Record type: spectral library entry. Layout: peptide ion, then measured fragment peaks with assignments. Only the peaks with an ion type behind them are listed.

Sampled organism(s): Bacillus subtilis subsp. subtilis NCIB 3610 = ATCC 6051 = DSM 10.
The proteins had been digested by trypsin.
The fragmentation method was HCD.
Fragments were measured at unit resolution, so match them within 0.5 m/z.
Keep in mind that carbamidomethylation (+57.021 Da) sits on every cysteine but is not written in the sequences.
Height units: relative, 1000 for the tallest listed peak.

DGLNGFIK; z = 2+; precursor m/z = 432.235
[578.23:1000] "y5"
[464.26:359] "y4"
[260.21:309] "y2"
[561.24:260] "y5-NH3"
[286.10:246] "b3"
[691.28:219] "y6"
[579.26:179] "y5 isotope"
[258.15:137] "a3"
[407.31:82] "y3"
[748.44:74] "y7"
[242.13:64] "y2-H2O"
[465.34:61] "y4 isotope"
[692.32:56] "y6 isotope"
Match confidence: 99%

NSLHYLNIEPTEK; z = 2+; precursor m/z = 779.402
[474.15:1000] "y4"
[452.29:540] "b4"
[770.39:416] "precursor-H2O++"
[622.39:381] "y10++"
[258.11:374] "y2-H2O"
[1106.45:306] "y9"
[615.32:259] "b5"
[377.10:253] "y3"
[1084.63:244] "b9"
[475.18:230] "y4 isotope"
[276.19:211] "y2"
[202.15:202] "b2"
[456.18:197] "y4-H2O"
[842.41:196] "b7"
[585.29:186] "y5-H2O"
[315.20:175] "b3"
[728.33:164] "b6"
[603.15:157] "y5"
[1107.48:153] "y9 isotope"
[297.14:150] "b3-H2O"
[435.07:146] "b4-NH3"
[830.39:107] "y7"
[1067.54:96] "b9-NH3"
Match confidence: 99%